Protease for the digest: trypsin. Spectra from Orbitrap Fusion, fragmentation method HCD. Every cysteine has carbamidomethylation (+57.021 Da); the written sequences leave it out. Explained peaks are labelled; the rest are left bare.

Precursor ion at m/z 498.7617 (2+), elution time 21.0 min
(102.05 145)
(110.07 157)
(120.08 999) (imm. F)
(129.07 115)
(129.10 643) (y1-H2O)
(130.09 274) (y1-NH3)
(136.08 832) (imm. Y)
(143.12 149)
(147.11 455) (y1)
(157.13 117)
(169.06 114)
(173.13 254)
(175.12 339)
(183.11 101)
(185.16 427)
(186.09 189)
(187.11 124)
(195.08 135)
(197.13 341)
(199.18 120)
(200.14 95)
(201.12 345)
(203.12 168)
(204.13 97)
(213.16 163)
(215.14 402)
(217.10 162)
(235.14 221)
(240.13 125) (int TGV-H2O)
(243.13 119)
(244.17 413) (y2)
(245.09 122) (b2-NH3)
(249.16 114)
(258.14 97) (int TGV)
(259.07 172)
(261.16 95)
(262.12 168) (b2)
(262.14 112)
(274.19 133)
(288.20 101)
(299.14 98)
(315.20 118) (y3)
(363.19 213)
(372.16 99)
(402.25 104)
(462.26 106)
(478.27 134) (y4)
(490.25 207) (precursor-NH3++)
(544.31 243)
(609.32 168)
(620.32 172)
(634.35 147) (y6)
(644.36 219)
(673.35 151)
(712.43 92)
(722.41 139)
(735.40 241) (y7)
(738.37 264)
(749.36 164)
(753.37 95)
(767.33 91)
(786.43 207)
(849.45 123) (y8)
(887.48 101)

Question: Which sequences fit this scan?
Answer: FNTGVYAPK, 0.99

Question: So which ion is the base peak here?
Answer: The ion imm. F gives the peak at m/z 120.08; it corresponds to the immonium ion of phenylalanine.

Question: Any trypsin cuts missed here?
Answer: Missed sites: 0.

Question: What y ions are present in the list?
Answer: y1, y2, y3, y4, y6, y7 and y8.

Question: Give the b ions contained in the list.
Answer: b2.